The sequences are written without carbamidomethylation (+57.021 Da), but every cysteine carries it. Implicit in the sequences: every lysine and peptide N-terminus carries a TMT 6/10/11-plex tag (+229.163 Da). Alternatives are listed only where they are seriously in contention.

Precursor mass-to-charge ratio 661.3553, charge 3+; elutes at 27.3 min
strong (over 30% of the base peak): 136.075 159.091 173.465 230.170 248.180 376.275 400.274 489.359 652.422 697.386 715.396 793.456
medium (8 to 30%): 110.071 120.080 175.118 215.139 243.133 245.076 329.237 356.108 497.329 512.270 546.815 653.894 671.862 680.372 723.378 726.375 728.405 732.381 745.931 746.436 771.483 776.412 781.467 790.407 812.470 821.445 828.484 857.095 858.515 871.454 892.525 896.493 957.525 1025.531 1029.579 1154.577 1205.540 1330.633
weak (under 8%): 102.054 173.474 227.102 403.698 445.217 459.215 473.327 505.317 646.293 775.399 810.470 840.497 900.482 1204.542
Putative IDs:
1. VAPW[+31.9898]LEEDEYLK: fairly high, 90%
Modified residues: dioxidation on W4
Monoisotopic mass: 1981.0450 Da
Share of listed intensity explained: 53%
Protein's organism: Chaetomium thermophilum
Observed mass: 1981.044 Da
Stretches of unproven order: none
What each peak is: y1 +K 376.28 | y2 +L 489.36 | y3 +Y 652.42 | y4 +E 781.47 | y5 +D 896.49 | y6 +E 1025.53 | y7 +E 1154.58 | b1 +V 329.24 | b2 +A 400.27 | b3 +P 497.33 | b4 +W[+31.9898] 715.40 | b5 +L 828.48 | b6 +E 957.53 | b9 +EDE 1330.63 | b4-H2O 697.39 | b5-H2O 810.47 | int LE-CO 215.14 | int LE 243.13 | int ED 245.08 | imm. E 102.05 | imm. Y 136.08 | imm. W 159.09 | tag ion 230.17

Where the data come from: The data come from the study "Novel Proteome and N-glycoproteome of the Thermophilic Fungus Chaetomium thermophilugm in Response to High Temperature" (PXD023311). Source organism: Thermochaetoides thermophila. The sample: strain: CGMCC 3.17990; material: mycelium; medium: CCM medium; time: 3 days growth; temperature: 30, 50 and 55 °C mixed in one TMT set; fraction: 6. Digestion of the proteins employed trypsin. The fragmentation method was HCD, and the measurements were made on Q Exactive Plus.